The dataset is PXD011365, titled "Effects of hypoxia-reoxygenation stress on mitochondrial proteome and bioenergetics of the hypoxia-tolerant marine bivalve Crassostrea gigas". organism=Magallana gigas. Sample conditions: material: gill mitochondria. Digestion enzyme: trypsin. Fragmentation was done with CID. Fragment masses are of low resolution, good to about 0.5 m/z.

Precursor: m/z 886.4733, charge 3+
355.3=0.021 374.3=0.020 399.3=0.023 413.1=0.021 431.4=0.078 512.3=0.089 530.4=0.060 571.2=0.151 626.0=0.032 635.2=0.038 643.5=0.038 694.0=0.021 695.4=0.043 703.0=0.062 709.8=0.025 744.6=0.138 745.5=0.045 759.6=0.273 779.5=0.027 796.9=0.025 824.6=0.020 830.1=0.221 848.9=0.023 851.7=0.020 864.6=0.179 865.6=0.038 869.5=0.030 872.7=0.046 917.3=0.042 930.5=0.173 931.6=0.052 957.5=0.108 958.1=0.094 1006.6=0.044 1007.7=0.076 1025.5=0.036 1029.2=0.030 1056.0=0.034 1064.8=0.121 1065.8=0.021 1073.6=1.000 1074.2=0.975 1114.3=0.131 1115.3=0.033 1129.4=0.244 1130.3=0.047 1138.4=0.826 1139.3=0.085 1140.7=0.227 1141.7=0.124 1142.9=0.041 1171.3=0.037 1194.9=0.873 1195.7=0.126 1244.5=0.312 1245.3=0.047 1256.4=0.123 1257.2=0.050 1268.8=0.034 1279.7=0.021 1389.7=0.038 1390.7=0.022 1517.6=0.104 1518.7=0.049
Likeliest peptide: VAVIEPSETHYYQPLWTLVGGGIK (99%)
PTMs: none | Chemical formula: C125H189N29O35 | Theoretical neutral mass: 2656.3901 Da | Precursor mass error: +3.0 ppm | Share of listed intensity explained: 73% | Bonds covered: 16 of 23
Identified fragments:
y4: 374.3
y5: 431.4
y6: 530.4
y7: 643.5
y8: 744.6
y9: 930.5
y11: 1140.7
y11²⁺: 571.2
y12: 1268.8
y16²⁺: 917.3
y19²⁺: 1073.6
y20²⁺: 1138.4
y21²⁺: 1194.9
y22²⁺: 1244.5
y22³⁺: 830.1
y23²⁺: 1279.7
b5: 512.3
b12: 1389.7
b12²⁺: 695.4
b13: 1517.6
b13²⁺: 759.6
b15²⁺: 864.6
b16²⁺: 957.5
b19²⁺: 1114.3
b21²⁺: 1171.3
b23²⁺: 1256.4
a4: 355.3
b18²⁺ or y19-H2O²⁺: 1064.8
y20-H2O²⁺ or y20-NH3²⁺: 1129.4
y8+i: 745.5
y9+i: 931.6
y11+i: 1141.7
b12+i: 1390.7
b13+i: 1518.7